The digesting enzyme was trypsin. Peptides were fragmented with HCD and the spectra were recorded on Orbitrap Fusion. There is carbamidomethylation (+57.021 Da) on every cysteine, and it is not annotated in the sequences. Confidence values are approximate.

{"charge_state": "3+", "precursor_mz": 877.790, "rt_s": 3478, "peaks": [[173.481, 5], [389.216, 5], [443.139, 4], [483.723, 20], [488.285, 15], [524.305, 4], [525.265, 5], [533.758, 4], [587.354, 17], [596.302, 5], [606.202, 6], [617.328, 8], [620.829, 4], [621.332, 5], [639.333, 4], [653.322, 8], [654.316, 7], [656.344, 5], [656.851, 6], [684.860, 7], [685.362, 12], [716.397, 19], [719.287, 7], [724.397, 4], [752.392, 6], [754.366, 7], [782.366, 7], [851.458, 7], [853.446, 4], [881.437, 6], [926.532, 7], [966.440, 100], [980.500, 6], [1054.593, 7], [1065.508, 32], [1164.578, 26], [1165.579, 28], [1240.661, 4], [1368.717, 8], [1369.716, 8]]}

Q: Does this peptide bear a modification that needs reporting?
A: The answer is no.

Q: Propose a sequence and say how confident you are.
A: VAGFLVEPIQGEAGVVVPDDDYLTK (very strong, 99%)

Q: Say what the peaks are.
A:
524.305 y4
639.333 y5
754.366 y6
966.440 y8
483.723 y8^2+
1065.508 y9
1164.578 y10
488.285 b5
587.354 b6
716.397 b7
926.532 b9
1054.593 b10
1240.661 b12
1368.717 b14
389.216 internal AGFL
443.139 internal PDDD
525.265 internal PIQGE
596.302 internal PIQGEA
606.202 internal PDDDY
719.287 internal PDDDYL
1165.579 y10 M+1
1369.716 b14 M+1

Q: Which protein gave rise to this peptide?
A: Ornithine aminotransferase (car2, B6JVS7), residues 204 to 228.

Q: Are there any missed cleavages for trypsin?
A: None were missed.